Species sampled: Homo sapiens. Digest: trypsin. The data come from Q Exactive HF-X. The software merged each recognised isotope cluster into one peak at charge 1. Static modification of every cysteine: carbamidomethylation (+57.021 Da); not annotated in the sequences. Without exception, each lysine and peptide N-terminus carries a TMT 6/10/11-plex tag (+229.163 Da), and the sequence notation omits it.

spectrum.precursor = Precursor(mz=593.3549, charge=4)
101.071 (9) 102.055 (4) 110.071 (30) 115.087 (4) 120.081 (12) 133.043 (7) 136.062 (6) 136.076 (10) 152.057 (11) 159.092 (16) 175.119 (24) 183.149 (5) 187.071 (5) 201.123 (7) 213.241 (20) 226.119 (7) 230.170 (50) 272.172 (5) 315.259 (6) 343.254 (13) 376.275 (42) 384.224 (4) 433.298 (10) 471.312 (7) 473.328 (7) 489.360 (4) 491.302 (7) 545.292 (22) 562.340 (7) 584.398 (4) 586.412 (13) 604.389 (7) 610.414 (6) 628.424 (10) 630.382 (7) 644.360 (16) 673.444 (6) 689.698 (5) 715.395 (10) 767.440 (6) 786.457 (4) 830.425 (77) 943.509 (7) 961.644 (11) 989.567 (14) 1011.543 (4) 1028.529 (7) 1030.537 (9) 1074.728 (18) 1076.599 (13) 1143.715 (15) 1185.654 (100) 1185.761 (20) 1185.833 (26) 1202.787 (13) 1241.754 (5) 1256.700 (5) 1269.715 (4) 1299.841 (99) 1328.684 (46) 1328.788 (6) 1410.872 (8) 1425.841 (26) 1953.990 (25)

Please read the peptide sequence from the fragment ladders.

The neutral mass calculated from the precursor m/z 593.3549 and charge 4+ is 2369.390 Da.

In the y series, reading runs from the C-terminus and begins at water plus a proton (19.018):
y1 376.275: +357.257 = K(+229.16)
y2 491.302: +115.027 = D
y3 604.389: +113.087 = L/I
y4 961.644: +357.255 = K(+229.16)
y5 1074.728: +113.084 = L/I
y6 1202.787: +128.059 = Q
y7 1299.841: +97.054 = P
Mass difference, last y ion to MH+: 1070.56 = a gap of unknown composition

b series, read from the N-terminus, beginning at a proton (1.007):
b2 545.292: +544.285 = maybe E + W, after taking off the terminal +229.16; order not shown
b3 644.360: +99.068 = V
b4 715.395: +71.035 = A
b5 830.425: +115.030 = D
b6 943.509: +113.084 = L/I

The complement of y 1299.841 lies 128.06 from b 943.509: Q

Putting the steps together: [544.285]VADLQPQLKLDK. This is not a full sequence. Read L as L or I.

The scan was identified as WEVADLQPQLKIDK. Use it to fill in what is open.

544.285 Da is [TMT6plex]-WE, whose residues add up to 544.285.
Peptide mass: 2369.393 Da (calculated).

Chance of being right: 0.99
Ions assigned: 376.275 -> y1, 491.302 -> y2, 604.389 -> y3, 961.644 -> y4, 1074.728 -> y5, 1202.787 -> y6, 1299.841 -> y7, 545.292 -> b2, 644.360 -> b3, 715.395 -> b4, 830.425 -> b5, 943.509 -> b6, 1185.761 -> y6-NH3, 1410.872 -> y8-NH3, 101.071 -> imm(Q), 102.055 -> imm(E), 159.092 -> imm(W), 230.170 -> whole tag